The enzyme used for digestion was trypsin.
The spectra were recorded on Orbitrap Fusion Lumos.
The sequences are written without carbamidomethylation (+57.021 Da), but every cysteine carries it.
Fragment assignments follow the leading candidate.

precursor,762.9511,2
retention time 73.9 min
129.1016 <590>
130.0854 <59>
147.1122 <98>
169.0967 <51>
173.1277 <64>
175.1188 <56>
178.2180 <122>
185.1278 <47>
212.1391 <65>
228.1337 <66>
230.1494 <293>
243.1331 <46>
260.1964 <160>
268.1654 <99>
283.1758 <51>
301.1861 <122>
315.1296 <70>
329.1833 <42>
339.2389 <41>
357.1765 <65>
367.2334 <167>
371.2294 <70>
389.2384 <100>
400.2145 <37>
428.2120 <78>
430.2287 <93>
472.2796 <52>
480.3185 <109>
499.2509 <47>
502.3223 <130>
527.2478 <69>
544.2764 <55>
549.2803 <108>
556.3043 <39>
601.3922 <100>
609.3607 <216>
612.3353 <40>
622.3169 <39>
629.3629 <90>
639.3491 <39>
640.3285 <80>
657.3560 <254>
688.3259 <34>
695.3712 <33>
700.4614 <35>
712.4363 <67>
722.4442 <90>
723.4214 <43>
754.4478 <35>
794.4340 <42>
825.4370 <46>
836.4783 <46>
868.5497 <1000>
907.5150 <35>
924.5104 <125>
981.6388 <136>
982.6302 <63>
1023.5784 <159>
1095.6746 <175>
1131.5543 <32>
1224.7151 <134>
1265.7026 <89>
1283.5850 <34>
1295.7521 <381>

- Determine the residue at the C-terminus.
  Lysine (K)

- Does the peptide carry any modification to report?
  None to report.

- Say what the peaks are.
  y1-H2O = 129.1016; y1-NH3 = 130.0854; y1 = 147.1122; PA internal = 169.0967; b2-H2O = 212.1391; NI internal = 228.1337; b2 = 230.1494; IE internal = 243.1331; y2 = 260.1964; PAV internal = 268.1654; b3-H2O = 283.1758; b3 = 301.1861; AEN internal = 315.1296; KAE internal = 329.1833; ENI internal = 357.1765; PAVV internal = 367.2334; y3-H2O = 371.2294; y3 = 389.2384; AENI internal = 428.2120; b4 = 430.2287; PAVVI internal = 480.3185; y4 = 502.3223; b5-NH3 = 527.2478; b5 = 544.2764; y5 = 601.3922; PAVVIE internal = 609.3607; a6 = 629.3629; b6-H2O = 639.3491; b6-NH3 = 640.3285; b6 = 657.3560; y6 = 700.4614; b8 = 825.4370; y8 = 868.5497; b9 = 924.5104; y9 = 981.6388; b10 = 1023.5784; y10 = 1095.6746; y11 = 1224.7151; b12 = 1265.7026; y12 = 1295.7521

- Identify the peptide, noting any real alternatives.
  TKAENIPAVVIEIK - very high, 99%

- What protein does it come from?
  Proton-coupled zinc antiporter SLC30A1 (SLC30A1, Q9Y6M5), residues 483 to 496.

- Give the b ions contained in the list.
  b2, b3, b4, b5, b6, b8, b9, b10 and b12.

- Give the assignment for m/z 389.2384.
  m/z 389.2384 represents y3, namely the last 3 residues (EIK), charge 1+.